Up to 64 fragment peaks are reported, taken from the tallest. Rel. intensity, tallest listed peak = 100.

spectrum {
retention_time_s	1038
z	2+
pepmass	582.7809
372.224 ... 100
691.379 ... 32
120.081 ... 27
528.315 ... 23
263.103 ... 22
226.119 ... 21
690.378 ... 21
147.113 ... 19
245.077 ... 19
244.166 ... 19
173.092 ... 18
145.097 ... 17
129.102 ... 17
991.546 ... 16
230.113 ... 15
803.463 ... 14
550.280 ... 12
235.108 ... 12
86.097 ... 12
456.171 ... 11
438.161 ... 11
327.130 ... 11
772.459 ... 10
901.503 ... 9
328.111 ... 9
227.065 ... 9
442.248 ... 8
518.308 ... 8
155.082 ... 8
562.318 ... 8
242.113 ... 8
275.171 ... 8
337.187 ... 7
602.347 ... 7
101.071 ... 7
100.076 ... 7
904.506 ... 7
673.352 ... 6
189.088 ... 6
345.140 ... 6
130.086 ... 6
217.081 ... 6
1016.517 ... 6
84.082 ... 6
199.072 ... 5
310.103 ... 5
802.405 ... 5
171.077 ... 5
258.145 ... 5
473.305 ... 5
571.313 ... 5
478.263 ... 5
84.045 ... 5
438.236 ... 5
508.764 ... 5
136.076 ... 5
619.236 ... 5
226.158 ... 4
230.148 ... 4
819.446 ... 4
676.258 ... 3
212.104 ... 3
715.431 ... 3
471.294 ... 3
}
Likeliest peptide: EDTQYGVPQK
Estimated probability: 0.99
Formula: C50H77N13O19
Monoisotopic mass: 1163.5459 Da
Error: +1.2 ppm
Matched intensity: 45%
Cleavages seen: 8 of 9
Residues the ladder does not order: E1-D2
Peak labels: [(147.113, "y1"), (275.171, "y2"), (372.224, "y3"), (471.294, "y4"), (528.315, "y5"), (691.379, "y6"), (819.446, "y7"), (245.077, "b2"), (129.102, "y1-H2O"), (130.086, "y1-NH3"), (258.145, "y2-NH3"), (802.405, "y7-NH3"), (227.065, "b2-H2O"), (328.111, "b3-H2O"), (456.171, "b4-H2O"), (619.236, "b5-H2O"), (676.258, "b6-H2O"), (217.081, "a2"), (327.130, "int DTQ-H2O"), (345.140, "int DTQ"), (84.045, "immonium E-H2O"), (84.082, "immonium K-NH3"), (101.071, "immonium Q"), (136.076, "immonium Y")]

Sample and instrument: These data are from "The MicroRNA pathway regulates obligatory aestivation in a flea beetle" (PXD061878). Organism(s): Psylliodes chrysocephalus. Recorded for this sample: material: whole body, adult females (pool of 4). For digestion, trypsin was used. Fragment spectra were generated by HCD and measured on Q Exactive.